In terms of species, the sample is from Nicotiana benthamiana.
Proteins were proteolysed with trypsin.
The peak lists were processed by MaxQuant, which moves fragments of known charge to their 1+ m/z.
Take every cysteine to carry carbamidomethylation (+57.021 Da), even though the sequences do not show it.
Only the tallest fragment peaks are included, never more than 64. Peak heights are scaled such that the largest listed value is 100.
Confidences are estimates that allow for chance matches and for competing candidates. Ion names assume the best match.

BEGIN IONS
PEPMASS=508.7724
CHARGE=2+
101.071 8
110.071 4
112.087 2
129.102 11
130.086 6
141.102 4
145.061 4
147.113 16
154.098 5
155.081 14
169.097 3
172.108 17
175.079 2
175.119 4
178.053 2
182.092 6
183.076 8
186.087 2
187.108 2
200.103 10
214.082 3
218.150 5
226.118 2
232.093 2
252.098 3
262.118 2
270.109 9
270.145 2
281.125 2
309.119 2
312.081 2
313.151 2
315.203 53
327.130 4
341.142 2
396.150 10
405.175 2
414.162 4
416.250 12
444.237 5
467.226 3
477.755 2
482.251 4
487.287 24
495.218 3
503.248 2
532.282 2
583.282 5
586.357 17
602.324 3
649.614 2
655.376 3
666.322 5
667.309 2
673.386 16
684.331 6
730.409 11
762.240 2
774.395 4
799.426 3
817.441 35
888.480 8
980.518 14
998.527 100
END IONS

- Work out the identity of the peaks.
  147.113,y1 +K
218.150,y2 +A
315.203,y3 +P
416.250,y4 +T
487.287,y5 +A
586.357,y6 +V
673.386,y7 +S
730.409,y8 +G
817.441,y9 +S
888.480,y10 +A
200.103,b2 +QA
129.102,y1-H2O
130.086,y1-NH3
655.376,y7-H2O
799.426,y9-H2O
182.092,b2-H2O
183.076,b2-NH3
270.109,b3-NH3
327.130,b4-NH3
414.162,b5-NH3
583.282,b7-H2O
684.331,b8-H2O
101.071,a1
172.108,a2
141.102,internal PA-CO
145.061,internal SG
169.097,internal PA
187.108,internal SV
214.082,internal SGS-H2O
232.093,internal SGS
270.145,internal ATP

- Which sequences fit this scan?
  QASGSVATPAK
Confidence: 0.99

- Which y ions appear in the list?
  y1, y2, y3, y4, y5, y6, y7, y8, y9 and y10.

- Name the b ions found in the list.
  b2.